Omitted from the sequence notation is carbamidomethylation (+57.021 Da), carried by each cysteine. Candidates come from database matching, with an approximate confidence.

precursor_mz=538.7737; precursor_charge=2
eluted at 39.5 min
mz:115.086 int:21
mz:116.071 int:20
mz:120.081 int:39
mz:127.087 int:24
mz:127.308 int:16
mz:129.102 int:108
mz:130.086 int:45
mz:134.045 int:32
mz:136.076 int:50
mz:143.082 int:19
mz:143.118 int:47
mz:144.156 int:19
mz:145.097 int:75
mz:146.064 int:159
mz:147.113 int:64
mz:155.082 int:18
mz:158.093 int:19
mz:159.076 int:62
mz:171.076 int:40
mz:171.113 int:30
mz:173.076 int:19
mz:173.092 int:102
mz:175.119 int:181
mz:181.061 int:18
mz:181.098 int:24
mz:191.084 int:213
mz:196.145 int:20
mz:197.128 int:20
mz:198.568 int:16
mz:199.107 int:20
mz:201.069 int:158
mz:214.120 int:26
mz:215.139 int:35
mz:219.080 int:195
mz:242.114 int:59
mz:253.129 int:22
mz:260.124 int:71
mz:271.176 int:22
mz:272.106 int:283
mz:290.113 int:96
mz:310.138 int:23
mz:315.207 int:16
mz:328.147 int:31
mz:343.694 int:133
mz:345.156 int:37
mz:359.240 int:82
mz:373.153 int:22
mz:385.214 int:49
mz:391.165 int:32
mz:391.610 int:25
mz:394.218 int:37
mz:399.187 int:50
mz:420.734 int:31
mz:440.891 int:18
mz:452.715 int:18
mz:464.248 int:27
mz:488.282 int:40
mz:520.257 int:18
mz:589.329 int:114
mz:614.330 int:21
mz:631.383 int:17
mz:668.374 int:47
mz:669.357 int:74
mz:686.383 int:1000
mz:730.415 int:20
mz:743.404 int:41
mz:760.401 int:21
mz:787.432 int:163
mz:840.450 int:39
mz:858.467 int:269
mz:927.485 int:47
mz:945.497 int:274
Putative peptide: MSATPTEALR (0.99)
Modified residues: none; Elemental formula: C44H77N13O16S; Calculated mass: 1075.5332 Da; Intensity explained: 79%; Backbone bonds with an ion: 8 of 9; Protein: Acyl-CoA transferase/carnitine dehydratase (Rmet_0830, Q1LQ60); Residues: 364-373; Organism: Cupriavidus metallidurans; Order not fixed by the main ion series: A8-L9
Matched peaks:
y1	175.12
y3	359.24
y4	488.28
y5	589.33
y6	686.38
y6++	343.69
y7	787.43
y7++	394.22
y8	858.47
y9	945.50
b2	219.08
b3	290.11
b4	391.17
y1-NH3	158.09
y2-NH3	271.18
y6-H2O	668.37
y6-NH3	669.36
y7-H2O++	385.21
y8-H2O	840.45
y8-H2O++	420.73
y9-H2O	927.49
y9-H2O++	464.25
b2-H2O	201.07
b3-H2O	272.11
b4-H2O	373.15
a2	191.08
int. AT-CO	145.10
int. AT-H2O	155.08
int. SA	159.08
int. TP-CO	171.11
int. AT	173.09
int. TP-H2O	181.10
int. TP	199.11
int. SAT-H2O	242.11
int. SAT	260.12
int. PTE-H2O	310.14
int. PTE	328.15
int. PTEA	399.19

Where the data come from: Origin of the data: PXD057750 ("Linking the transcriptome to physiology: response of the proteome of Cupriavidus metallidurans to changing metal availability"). The sample material stems from Cupriavidus metallidurans CH34. Recorded for this sample: medium: Tris-buffered mineral salt medium with sodium gluconate. Enzyme used for proteolysis: trypsin. Data were collected with HCD fragmentation on Orbitrap Exploris 480.